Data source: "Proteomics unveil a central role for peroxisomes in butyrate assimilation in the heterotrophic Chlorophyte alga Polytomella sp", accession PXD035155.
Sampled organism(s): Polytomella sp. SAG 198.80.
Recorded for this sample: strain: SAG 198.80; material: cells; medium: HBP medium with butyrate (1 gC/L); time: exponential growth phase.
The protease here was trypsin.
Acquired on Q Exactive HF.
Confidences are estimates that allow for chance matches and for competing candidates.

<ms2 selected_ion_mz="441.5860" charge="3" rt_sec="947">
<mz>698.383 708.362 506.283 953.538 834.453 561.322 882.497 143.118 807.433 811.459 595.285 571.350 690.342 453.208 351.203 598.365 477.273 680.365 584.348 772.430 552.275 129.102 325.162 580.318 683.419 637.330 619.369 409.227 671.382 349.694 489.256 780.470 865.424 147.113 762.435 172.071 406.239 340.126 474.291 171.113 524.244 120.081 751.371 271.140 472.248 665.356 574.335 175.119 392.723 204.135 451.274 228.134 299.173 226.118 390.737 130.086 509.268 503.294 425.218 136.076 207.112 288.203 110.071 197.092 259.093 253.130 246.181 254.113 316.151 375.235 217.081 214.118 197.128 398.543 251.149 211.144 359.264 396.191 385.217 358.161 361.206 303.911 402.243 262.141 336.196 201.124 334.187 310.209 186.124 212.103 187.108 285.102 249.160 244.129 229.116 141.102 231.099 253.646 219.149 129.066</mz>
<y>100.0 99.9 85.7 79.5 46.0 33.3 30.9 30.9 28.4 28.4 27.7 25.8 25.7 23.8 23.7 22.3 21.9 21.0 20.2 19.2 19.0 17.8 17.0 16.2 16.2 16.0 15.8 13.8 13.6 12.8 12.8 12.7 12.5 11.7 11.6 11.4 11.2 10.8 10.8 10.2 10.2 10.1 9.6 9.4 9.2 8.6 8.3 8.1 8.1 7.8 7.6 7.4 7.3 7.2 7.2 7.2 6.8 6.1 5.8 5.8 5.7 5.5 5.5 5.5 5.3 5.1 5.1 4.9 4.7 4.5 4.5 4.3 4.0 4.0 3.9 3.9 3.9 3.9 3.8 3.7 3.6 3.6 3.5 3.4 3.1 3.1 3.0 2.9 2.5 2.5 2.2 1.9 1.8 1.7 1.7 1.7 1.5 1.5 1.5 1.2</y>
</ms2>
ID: VNGVAAIHSDIVK 99%
Modified residues: none | Calculated monoisotopic mass: 1321.7354 Da | Error: +0.6 ppm | Bonds covered: 11 of 12 | Stretches of unproven order: V1-N2
Annotation:
* 110.071 = imm(H)
* 129.102 = y1-H2O
* 130.086 = y1-NH3
* 147.113 = y1
* 186.124 = a2
* 197.092 = b2-NH3
* 214.118 = b2
* 228.134 = internal GVA
* 246.181 = y2
* 253.130 = b3-H2O
* 254.113 = b3-NH3
* 271.140 = b3
* 299.173 = internal GVAA
* 316.151 = internal SDI
* 340.126 = internal HSD
* 349.694 = y6²⁺
* 359.264 = y3
* 406.239 = y7²⁺
* 453.208 = internal IHSD
* 474.291 = y4
* 477.273 = y9²⁺
* 561.322 = y5
* 680.365 = y6-H2O
* 698.383 = y6
* 811.459 = y7
* 882.497 = y8
* 953.538 = y9